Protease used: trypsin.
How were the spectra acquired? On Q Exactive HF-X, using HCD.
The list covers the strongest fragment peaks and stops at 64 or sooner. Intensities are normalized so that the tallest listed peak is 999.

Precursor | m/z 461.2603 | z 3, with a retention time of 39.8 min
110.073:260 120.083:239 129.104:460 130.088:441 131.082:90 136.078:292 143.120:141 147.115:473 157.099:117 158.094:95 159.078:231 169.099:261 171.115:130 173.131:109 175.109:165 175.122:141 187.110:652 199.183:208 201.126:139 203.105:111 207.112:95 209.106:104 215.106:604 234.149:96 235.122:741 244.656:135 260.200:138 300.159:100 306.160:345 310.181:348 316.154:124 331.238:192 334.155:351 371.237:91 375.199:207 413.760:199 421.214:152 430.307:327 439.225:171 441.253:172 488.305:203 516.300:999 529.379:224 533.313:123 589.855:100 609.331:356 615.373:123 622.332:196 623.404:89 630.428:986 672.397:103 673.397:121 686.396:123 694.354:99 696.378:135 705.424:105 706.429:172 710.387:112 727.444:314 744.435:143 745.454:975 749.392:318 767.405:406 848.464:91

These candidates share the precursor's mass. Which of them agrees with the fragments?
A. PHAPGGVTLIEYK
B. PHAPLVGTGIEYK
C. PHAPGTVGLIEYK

Option B.

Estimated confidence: near certain, 99%
Annotated peaks:
516.300	b5
235.122	b2
147.115	y1
129.104	y1-H2O
130.088	y1-NH3
767.405	y7
609.331	y5
310.181	y2
306.160	b3
749.392	y7-H2O
136.078	imm(Y)
110.073	imm(H)
375.199	y7-H2O++
488.305	a5
439.225	y3
421.214	y3-H2O
615.373	b6
710.387	y6
672.397	b7
300.159	int GIE
371.237	int LVGT
848.464	y8-H2O